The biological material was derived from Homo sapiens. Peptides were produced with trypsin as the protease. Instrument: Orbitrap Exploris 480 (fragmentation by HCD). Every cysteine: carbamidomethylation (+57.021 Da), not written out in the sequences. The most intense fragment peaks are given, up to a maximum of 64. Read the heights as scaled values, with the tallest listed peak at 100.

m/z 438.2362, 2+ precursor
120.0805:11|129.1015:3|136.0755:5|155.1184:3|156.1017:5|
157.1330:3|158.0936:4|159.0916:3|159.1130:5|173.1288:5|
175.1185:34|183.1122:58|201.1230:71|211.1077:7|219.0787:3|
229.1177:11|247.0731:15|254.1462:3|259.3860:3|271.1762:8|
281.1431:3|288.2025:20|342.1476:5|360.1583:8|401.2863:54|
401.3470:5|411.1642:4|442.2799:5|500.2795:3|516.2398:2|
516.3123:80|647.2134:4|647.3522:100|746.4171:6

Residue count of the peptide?
The peptide has 7 residues.

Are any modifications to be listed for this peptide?
None.

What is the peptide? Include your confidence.
EVMDLLR - very high, 99%

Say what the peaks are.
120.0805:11 [unknown]|129.1015:3 [unknown]|136.0755:5 [unknown]|155.1184:3 [unknown]|156.1017:5 [unknown]|
157.1330:3 [unknown]|158.0936:4 [y1-NH3]|159.0916:3 [unknown]|159.1130:5 [unknown]|173.1288:5 [unknown]|
175.1185:34 [y1]|183.1122:58 [unknown]|201.1230:71 [a2]|211.1077:7 [b2-H2O]|219.0787:3 [internal-MD-CO]|
229.1177:11 [b2]|247.0731:15 [internal-MD]|254.1462:3 [unknown]|259.3860:3 [unknown]|271.1762:8 [y2-NH3]|
281.1431:3 [unknown]|288.2025:20 [y2]|342.1476:5 [b3-H2O]|360.1583:8 [b3]|401.2863:54 [y3]|
401.3470:5 [unknown]|411.1642:4 [unknown]|442.2799:5 [unknown]|500.2795:3 [unknown]|516.2398:2 [unknown]|
516.3123:80 [y4]|647.2134:4 [unknown]|647.3522:100 [y5]|746.4171:6 [y6]

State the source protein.
Laminin subunit gamma-1 (LAMC1, P11047), residues 1081 to 1087.

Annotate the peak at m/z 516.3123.
The peak at m/z 516.3123 comes from y4, that is, the last 4 residues (DLLR), charge 1+.